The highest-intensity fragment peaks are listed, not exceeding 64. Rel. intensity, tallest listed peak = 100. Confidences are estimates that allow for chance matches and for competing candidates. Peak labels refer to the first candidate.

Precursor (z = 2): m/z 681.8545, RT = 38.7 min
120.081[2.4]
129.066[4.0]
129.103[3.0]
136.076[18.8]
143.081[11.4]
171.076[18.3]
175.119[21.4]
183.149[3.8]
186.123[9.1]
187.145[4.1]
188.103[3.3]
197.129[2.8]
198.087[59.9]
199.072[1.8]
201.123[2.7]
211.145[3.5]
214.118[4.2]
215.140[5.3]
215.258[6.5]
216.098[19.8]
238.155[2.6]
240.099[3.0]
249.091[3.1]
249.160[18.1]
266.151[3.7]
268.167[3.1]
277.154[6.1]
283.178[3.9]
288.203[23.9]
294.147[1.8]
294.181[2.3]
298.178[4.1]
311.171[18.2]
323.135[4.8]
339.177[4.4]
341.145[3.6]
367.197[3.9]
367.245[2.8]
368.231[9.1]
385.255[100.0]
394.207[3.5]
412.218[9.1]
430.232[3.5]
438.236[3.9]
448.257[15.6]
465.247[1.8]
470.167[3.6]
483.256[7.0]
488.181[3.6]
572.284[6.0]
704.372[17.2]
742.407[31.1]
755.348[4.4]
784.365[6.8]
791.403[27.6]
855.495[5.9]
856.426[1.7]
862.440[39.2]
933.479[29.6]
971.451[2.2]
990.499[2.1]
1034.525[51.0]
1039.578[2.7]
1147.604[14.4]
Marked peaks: 175.119 is y(1), 288.203 is y(2), 385.255 is y(3), 704.372 is y(6), 791.403 is y(7), 862.440 is y(8), 933.479 is y(9), 1034.525 is y(10), 1147.604 is y(11), 216.098 is b(2), 430.232 is b(4), 367.245 is y(3)-18, 368.231 is y(3)-17, 198.087 is b(2)-18, 311.171 is b(3)-18, 412.218 is b(4)-18, 483.256 is b(5)-18, 188.103 is a(2), 143.081 is int(AA), 183.149 is int(PL-28), 187.145 is int(TI-28), 197.129 is int(TI-18), 211.145 is int(PL), 215.140 is int(TI), 120.081 is imm(F)
Candidates, best first:
* [Carbamidomethyl]-GTITAASGFDPLR (70%)
* anything else (30%)
Measured neutral mass: 1361.694 Da

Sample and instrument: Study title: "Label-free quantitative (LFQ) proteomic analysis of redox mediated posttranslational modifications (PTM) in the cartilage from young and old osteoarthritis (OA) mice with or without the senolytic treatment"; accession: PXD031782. organism=Mus musculus. The sample: strain: C57BL/6; material: knee joint cartilage; health: osteoarthritis (anterior cruciate ligament transection). Cleaved with trypsin. Acquired on Q Exactive HF.